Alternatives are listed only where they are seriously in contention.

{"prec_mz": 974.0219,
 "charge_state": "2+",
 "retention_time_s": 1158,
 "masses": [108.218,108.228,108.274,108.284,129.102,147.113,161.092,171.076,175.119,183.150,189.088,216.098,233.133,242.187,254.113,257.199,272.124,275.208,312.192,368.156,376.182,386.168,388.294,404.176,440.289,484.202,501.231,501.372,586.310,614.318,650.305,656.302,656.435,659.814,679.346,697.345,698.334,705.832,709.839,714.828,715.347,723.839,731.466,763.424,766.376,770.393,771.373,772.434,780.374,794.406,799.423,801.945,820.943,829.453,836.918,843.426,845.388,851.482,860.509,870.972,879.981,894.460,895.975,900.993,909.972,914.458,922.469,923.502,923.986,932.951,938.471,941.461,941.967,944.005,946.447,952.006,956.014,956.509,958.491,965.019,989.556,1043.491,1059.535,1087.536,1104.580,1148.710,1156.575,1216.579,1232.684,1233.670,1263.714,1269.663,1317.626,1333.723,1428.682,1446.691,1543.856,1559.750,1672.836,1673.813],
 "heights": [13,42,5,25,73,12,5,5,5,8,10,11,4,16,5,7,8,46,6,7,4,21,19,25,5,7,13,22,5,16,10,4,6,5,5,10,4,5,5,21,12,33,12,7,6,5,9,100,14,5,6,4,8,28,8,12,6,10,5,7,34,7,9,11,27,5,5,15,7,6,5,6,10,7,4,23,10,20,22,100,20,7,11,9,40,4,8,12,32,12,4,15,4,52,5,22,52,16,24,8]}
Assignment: TSTNPITKDEETELLKK, 75%; alternatively TSTNPITKDEETELIKK, 25%
I/L variants: identical fragment masses.
Assignments (first sequence):
  147.113 y1
  275.208 y2
  388.294 y3
  501.372 y4
  731.466 y6
  860.509 y7
  989.556 y8
  1104.580 y9
  1232.684 y10
  1333.723 y11
  1543.856 y13
  772.434 y13++
  829.453 y14++
  879.981 y15++
  923.502 y16++
  189.088 b2
  404.176 b4
  501.231 b5
  614.318 b6
  958.491 b9
  1087.536 b10
  1216.579 b11
  1317.626 b12
  723.839 b13++
  1559.750 b14
  780.374 b14++
  1672.836 b15
  836.918 b15++
  129.102 y1-H2O
  257.199 y2-H2O
  763.424 y13-H2O++
  820.943 y14-NH3++
  870.972 y15-H2O++
  171.076 b2-H2O
  272.124 b3-H2O
  386.168 b4-H2O
  484.202 b5-NH3
  697.345 b7-H2O
  698.334 b7-NH3
  941.461 b9-NH3
  650.305 b12-H2O++
  714.828 b13-H2O++
  771.373 b14-H2O++
  161.092 a2
  376.182 a4
  1059.535 a10
  965.019 p-H2O++
  216.098 TN internal
  242.187 LK internal
  312.192 PIT internal
  440.289 PITK internal

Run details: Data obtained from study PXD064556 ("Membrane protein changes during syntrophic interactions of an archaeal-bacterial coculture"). Species in the dataset: Nitratidesulfovibrio vulgaris str. Hildenborough and Methanococcus maripaludis S2. Recorded for this sample: treatment: monoculture; material: whole cells; medium: CCMA medium, anaerobic, 37 °C; time: stationary phase. The protease used was trypsin. Instrument and fragmentation method: Orbitrap Exploris 480, HCD.